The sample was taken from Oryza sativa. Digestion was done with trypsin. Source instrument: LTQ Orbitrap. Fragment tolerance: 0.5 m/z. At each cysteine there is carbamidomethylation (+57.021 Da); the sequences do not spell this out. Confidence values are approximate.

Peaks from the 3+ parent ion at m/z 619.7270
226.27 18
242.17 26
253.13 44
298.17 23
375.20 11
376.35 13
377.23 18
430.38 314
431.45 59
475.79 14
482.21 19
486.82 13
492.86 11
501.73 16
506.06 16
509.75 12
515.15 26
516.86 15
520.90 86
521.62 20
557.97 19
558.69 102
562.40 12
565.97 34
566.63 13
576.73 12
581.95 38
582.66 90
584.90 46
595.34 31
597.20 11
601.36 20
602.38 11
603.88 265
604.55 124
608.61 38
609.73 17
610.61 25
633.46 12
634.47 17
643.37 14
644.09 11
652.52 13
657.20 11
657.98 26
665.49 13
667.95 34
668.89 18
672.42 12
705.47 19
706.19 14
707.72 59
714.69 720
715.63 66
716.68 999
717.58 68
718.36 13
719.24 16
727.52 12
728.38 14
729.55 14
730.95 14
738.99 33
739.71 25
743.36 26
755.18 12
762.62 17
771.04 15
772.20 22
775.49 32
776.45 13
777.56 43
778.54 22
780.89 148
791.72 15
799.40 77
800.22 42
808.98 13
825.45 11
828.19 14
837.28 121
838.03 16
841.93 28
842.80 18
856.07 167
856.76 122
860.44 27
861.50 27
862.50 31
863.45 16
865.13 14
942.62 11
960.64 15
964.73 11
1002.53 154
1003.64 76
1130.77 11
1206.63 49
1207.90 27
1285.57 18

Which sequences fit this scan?
  IAIKPKPPIRPTDLGLK 0.99

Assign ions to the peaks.
y(13)^2 at 716.68, b(13)^2 at 714.69, y(4) at 430.38, y(11)^2 at 603.88, b(16)^2 at 856.07, y(14)^2 at 780.89, y(15)^2 at 837.28, y(15)^3 at 558.69, y(14)^3 at 520.90, b(15)^2 at 799.40, y(4) isotope at 431.45, y(11) at 1206.63, y(12)^2 at 667.95, y(7) at 743.36, y(2)-H2O at 242.17, b(3) at 298.17

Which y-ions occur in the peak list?
y4, y7, y11, y12, y13, y14 and y15.

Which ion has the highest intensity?
m/z 716.68 = y(13)^2; the last 13 residues (PKPPIRPTDLGLK), charge 2+.

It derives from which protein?
Fructose/tagatose bisphosphate aldolase (P0603C10.39-1, B9FSL7), residues 897 to 913 (not unique: other genes encoding it, 1).